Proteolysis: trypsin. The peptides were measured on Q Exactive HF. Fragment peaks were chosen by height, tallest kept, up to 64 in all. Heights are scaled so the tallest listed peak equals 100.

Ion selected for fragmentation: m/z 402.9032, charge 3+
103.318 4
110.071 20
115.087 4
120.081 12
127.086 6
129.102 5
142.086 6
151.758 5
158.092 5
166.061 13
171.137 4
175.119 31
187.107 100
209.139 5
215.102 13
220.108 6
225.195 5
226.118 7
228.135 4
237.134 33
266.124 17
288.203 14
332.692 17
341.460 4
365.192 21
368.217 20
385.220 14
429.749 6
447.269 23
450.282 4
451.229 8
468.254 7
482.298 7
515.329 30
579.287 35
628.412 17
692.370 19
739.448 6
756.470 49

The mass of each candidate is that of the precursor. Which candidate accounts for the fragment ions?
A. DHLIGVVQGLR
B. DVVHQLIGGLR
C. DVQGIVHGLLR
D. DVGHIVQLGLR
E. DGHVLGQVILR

It is B, DVVHQLIGGLR. Ion matches (b and y): 2 for A, 11 for B, 3 for C, 3 for D and 4 for E.

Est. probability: 99%
Peak annotations:
immonium H	110.07
y1-NH3	158.09
y1	175.12
a2	187.11
internal VH-CO	209.14
b2	215.10
b4++	226.12
internal IGG	228.14
internal VH	237.13
internal HQ	266.12
y2	288.20
internal VHQ	365.19
y4-NH3	385.22
y8++	447.27
b4	451.23
y5	515.33
b5	579.29
y6	628.41
b6	692.37
y7-NH3	739.45
y7	756.47